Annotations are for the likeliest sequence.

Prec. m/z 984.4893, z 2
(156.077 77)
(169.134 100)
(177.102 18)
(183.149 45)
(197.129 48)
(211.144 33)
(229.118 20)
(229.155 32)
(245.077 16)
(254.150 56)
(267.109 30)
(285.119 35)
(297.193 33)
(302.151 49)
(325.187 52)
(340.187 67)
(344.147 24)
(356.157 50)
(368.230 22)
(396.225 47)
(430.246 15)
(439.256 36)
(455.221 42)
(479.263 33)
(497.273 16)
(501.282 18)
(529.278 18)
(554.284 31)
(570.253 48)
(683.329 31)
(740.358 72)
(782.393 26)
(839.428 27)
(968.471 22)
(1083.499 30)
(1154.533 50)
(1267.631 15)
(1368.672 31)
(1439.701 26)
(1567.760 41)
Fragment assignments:
- 169.134: int. PV-28
- 156.077: y1
- 740.358: y7
- 254.150: int. PVG
- 325.187: int. PVGA
- 1154.533: y11
- 356.157: y3
- 302.151: b3
- 197.129: int. PV
- 570.253: y5
- 396.225: int. PVGAA
- 455.221: y4
- 1567.760: y16
- 285.119: y2
- 1368.672: y13
- 267.109: y2-18
- 1083.499: y10
- 839.428: y8
- 1439.701: y14
- 344.147: int. DEV
- 968.471: y9
- 229.118: int. EV
- 501.282: a6
- 529.278: b6
- 177.102: a2
- 497.273: int. PVGAAT
- 245.077: int. DE
Match: GFPVGAATLADEVGLDVAEH - 99%
Mass error: +0.2 ppm | Source protein: Trifunctional enzyme subunit alpha, mitochondrial (ech-1.2, Q9GYT0) | Protein's organism: Caenorhabditis elegans | Residues whose order the peaks leave open: G1-P3, G5-A6, T8-L9, G14-L15

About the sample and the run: Sample origin: Caenorhabditis elegans. The sample: strain: syp-4::ha(ie29); gfp::cosa-1(meIs8); genotype: HA-tagged SYP-4, GFP-tagged COSA-1; material: meiotic nuclei from germline; time: young adult (48 hours after L1); medium: peptone-enriched nematode growth medium with E. coli OP50; treatment: bait: anti-HA antibody (SYP-4::HA); extract: anti-HA immunoprecipitation, in-gel digestion. For digestion, chymotrypsin was used.